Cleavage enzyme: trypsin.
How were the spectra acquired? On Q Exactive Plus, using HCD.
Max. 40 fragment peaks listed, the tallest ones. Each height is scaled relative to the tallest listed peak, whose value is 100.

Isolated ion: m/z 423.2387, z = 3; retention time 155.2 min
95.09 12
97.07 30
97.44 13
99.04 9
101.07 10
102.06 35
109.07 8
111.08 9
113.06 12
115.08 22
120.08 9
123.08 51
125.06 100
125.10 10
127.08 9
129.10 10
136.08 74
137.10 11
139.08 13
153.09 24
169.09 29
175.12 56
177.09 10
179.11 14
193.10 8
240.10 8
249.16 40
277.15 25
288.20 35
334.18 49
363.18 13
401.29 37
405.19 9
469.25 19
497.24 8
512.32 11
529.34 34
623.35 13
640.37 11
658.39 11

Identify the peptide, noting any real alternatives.
YLGYLEQLLR
ID confidence: high, 99%

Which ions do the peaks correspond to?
{"101.07": "Q immonium", "102.06": "E immonium", "136.08": "Y immonium", "175.12": "y1", "249.16": "a2", "277.15": "b2", "288.20": "y2", "334.18": "b3", "401.29": "y3", "469.25": "a4", "497.24": "b4", "512.32": "y4-NH3", "529.34": "y4", "640.37": "y5-H2O", "658.39": "y5"}